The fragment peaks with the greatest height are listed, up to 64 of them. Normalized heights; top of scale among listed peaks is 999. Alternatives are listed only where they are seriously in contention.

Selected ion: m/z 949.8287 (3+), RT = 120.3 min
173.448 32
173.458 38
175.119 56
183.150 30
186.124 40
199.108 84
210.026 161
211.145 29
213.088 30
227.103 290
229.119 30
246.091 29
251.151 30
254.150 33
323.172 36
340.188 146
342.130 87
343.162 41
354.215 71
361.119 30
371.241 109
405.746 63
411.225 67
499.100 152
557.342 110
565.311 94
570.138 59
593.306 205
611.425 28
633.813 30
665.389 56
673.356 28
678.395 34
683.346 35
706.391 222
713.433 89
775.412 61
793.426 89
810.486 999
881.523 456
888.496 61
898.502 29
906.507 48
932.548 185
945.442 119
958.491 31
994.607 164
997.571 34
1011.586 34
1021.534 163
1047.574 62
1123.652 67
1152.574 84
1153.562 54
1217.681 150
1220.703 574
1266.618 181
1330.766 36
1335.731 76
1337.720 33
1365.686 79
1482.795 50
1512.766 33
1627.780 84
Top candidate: IDNLHISIDMNVFDPEIAPGVSVPVR
Confidence: very high
PTMs: none; Molecular formula: C127H203N33O39S; Calculated mass: 2846.4637 Da; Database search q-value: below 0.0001; Source protein: arginase (cad, D5RE99); Protein positions: 703-728; Order taken from the database: I1-D2, L4-H5, G20-V21, S22-V23, P24-V25
Assigned peaks: {"175.119": "y1", "186.124": "y3^2", "199.108": "internal PE-CO", "213.088": "internal DP", "227.103": "internal PE", "229.119": "b2", "246.091": "internal MN", "251.151": "internal LH", "254.150": "internal PGV", "340.188": "internal PEI", "342.130": "internal DPE", "343.162": "b3", "354.215": "y3-NH3", "361.119": "internal DMN", "371.241": "y3", "405.746": "y8^2", "411.225": "internal PEIA", "557.342": "y5", "565.311": "a5", "593.306": "b5", "633.813": "b11^2", "678.395": "a6", "683.346": "b12^2", "706.391": "b6", "713.433": "y7", "775.412": "b7-H2O", "793.426": "b7", "810.486": "y8", "881.523": "y9", "888.496": "b8-H2O", "906.507": "b8", "994.607": "y10", "1021.534": "b9", "1123.652": "y11", "1152.574": "b10", "1220.703": "y12", "1266.618": "b11", "1335.731": "y13", "1365.686": "b12", "1482.795": "y14", "1512.766": "b13", "1627.780": "b14"}

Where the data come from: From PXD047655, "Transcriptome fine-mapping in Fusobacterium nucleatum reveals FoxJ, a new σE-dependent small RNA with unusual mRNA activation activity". The sample comes from Fusobacterium nucleatum subsp. nucleatum ATCC 23726. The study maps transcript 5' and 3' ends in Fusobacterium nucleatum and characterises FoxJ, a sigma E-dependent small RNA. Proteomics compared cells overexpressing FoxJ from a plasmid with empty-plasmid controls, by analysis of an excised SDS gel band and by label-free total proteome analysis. Sample details: strain: ATCC 23726; material: cells; genome: NZ_CP028109.1. The proteins were cleaved with trypsin. The mass spectrometer used was Orbitrap Fusion, with HCD as the fragmentation method.